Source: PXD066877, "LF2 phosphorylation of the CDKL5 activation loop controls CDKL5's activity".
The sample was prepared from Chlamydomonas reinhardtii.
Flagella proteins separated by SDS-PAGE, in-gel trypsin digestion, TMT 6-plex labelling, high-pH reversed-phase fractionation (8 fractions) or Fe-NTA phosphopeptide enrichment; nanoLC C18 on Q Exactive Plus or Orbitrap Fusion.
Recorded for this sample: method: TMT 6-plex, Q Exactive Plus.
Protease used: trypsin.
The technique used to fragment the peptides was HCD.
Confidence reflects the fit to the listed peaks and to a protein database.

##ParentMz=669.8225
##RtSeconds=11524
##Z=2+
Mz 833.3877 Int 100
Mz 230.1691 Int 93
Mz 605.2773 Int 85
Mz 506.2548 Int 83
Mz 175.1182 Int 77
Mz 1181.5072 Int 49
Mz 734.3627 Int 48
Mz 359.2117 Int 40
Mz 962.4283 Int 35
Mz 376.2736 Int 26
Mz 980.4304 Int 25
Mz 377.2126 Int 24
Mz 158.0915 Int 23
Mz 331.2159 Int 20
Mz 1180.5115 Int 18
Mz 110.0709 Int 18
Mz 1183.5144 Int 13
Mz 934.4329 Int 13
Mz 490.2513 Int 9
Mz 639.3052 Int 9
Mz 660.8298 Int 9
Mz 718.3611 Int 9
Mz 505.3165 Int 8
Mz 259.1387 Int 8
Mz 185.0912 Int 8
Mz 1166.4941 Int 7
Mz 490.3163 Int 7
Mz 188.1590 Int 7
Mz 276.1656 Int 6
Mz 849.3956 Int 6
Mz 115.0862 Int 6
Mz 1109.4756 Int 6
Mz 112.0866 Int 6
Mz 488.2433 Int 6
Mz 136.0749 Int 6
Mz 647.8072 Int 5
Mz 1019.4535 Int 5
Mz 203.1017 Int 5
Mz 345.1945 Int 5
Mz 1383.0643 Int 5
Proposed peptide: [TMT6plex]-EMDLDETTR [99%]
Calculated monoisotopic mass: 1337.6336 Da
Mass error: -2.3 ppm
Backbone bonds with an ion: 8 of 8
Measured neutral mass: 1337.630 Da
Fragment matches: 112.0866 [R-NH3 immonium], 158.0915 [y(1)-NH3], 175.1182 [y(1)], 185.0912 [internal-TT-H2O], 203.1017 [internal-TT], 230.1691 [intact tag], 259.1387 [y(2)-NH3], 276.1656 [y(2)], 331.2159 [a(1)], 359.2117 [b(1)], 377.2126 [y(3)], 488.2433 [y(4)-H2O], 490.2513 [b(2)], 506.2548 [y(4)], 605.2773 [b(3)], 718.3611 [b(4)], 734.3627 [y(6)], 833.3877 [b(5)], 849.3956 [y(7)], 934.4329 [a(6)], 962.4283 [b(6)], 980.4304 [y(8)]